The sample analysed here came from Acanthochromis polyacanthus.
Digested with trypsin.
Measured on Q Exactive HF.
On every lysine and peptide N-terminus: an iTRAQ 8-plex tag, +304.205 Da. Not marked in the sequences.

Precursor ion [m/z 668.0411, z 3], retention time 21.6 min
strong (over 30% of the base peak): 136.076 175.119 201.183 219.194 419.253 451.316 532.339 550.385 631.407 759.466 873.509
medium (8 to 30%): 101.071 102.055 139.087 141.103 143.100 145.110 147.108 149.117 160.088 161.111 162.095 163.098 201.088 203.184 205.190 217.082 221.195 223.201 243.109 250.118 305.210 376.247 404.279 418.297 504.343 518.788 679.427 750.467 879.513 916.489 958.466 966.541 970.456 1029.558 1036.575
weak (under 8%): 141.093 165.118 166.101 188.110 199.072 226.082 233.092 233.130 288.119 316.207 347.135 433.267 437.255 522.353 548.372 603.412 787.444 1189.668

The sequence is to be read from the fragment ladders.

Precursor m/z = 668.0411, charge = 3+, neutral mass = 2001.101 Da.

y series, reading in from the C-terminus, initial value water plus a proton (19.018):
y1 451.316: +432.298 = K(+304.21)
y2 550.385: +99.069 = V
y3 679.427: +129.042 = E
y4 750.467: +71.040 = A
y5 879.513: +129.046 = E
y6 966.541: +87.028 = S
Interval from the last y ion to the full peptide (MH+): 1035.57 = an unresolved gap

The b ladder begins at 1.007 (a proton) and is read from the N-terminus:
b1 419.253: +418.246 = N with the terminal +304.21
b2 532.339: +113.086 = L/I
b3 631.407: +99.068 = V
b4 759.466: +128.059 = Q
b5 873.509: +114.043 = N
b6 1036.575: +163.066 = Y

The peptide in the match is NLVQNYSEAEVK, at 2001.099 Da by calculation. Telling L from I takes more than these masses.

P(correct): 99%
Peak labels:
imm(Q)	101.071
imm(E)	102.055
imm(Y)	136.076
internal SE-H2O	199.072
internal EA	201.088
internal SE	217.082
internal QN	243.109
internal SEA	288.119
whole tag	305.210
b1	419.253
y1	451.316
a2	504.343
b2	532.339
y2	550.385
a3	603.412
b3	631.407
y3	679.427
y4	750.467
b4	759.466
b5	873.509
y5	879.513
y6	966.541
b6	1036.575